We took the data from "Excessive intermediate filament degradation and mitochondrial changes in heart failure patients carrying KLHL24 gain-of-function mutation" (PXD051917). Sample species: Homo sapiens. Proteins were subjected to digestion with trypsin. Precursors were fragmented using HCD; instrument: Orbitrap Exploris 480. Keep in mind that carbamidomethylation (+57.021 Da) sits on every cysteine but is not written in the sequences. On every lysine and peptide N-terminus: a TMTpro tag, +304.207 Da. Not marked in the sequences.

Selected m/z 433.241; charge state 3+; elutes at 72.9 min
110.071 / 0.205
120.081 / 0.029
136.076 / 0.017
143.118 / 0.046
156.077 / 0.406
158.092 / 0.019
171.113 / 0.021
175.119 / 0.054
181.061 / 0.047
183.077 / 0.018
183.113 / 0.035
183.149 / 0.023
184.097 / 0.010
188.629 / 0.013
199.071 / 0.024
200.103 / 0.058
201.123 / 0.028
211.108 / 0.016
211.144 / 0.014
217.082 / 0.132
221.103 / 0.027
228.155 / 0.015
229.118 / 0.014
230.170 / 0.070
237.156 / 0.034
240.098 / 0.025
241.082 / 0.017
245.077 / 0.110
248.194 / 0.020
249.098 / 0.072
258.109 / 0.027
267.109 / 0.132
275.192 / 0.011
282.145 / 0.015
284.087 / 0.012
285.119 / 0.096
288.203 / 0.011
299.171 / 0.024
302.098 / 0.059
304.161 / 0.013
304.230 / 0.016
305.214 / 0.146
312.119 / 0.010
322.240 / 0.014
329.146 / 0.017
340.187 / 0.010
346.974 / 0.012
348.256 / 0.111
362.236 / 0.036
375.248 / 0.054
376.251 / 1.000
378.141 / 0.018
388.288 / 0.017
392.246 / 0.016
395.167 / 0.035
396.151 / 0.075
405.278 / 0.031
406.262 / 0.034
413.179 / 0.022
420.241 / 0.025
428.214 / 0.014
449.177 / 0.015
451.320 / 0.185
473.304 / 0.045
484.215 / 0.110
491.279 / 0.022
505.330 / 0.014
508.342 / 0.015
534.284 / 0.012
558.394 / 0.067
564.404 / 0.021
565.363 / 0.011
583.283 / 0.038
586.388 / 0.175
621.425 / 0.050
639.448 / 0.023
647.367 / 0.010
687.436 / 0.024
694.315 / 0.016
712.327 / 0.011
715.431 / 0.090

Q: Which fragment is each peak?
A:
imm. H: 110.071
internal-VA-CO: 143.118
y1: 156.077
internal-VA: 171.113
internal-PL-CO: 183.149
internal-AQ: 200.103
internal-EV-CO: 201.123
internal-EV-H2O: 211.108
internal-PL: 211.144
internal-EV: 229.118
internal-QE-H2O: 240.098
internal-QE: 258.109
y2-H2O: 267.109
y2: 285.119
internal-VAQ: 299.171
whole tag: 305.214
internal-AQE: 329.146
internal-PLE: 340.187
a1: 348.256
b1: 376.251
y3-H2O: 395.167
y3-NH3: 396.151
y3: 413.179
internal-EVAQ: 428.214
b2: 473.304
y4: 484.215
a3: 558.394
y5: 583.283
b3: 586.388
a4: 687.436
y6-H2O: 694.315
y6: 712.327
b4: 715.431

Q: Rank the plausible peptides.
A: APLEVAQEH (firm)

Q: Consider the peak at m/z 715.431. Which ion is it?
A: m/z 715.431 is identified as b4, representing the first 4 residues (APLE), charge 1+.

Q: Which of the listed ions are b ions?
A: b1, b2, b3 and b4.

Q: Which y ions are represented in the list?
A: y1, y2, y3, y4, y5 and y6.

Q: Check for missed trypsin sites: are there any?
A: Missed sites: 0.